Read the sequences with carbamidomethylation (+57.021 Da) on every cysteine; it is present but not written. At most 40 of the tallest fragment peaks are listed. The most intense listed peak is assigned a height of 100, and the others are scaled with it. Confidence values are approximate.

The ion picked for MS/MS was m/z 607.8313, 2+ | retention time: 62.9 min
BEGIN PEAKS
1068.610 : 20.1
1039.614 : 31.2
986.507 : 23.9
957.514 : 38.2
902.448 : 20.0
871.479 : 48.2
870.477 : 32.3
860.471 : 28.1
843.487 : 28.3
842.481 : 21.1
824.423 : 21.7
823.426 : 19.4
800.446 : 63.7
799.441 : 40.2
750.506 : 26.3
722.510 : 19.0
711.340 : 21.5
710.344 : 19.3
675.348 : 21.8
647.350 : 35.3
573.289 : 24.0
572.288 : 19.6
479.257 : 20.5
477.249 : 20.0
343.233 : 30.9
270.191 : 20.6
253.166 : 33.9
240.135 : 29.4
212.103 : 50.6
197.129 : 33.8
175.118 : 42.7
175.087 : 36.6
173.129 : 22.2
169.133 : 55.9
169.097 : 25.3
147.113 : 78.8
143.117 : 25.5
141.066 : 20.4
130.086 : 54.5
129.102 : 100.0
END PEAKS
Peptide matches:
1. GTVPNVGLMAQK (fairly high)
PTMs: none
Calculated mass: 1213.6489 Da
Precursor error: -0.7 ppm
Share of listed intensity explained: 32%
From protein: Isocitrate dehydrogenase [NADP] (icdA, Q1LGX5)
Observed mass: 1213.648 Da
Fragment annotation: 147.113 -> y1; 477.249 -> y4; 647.350 -> y6; 860.471 -> y8; 957.514 -> y9; 479.257 -> y9^2; 129.102 -> y1-H2O; 130.086 -> y1-NH3; 141.066 -> b2-H2O; 240.135 -> b3-H2O

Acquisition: Origin (species): Cupriavidus metallidurans CH34. Recorded for this sample: medium: Tris-buffered mineral salt medium with sodium gluconate. The digestion used trypsin. Data were collected with HCD fragmentation on Orbitrap Exploris 480.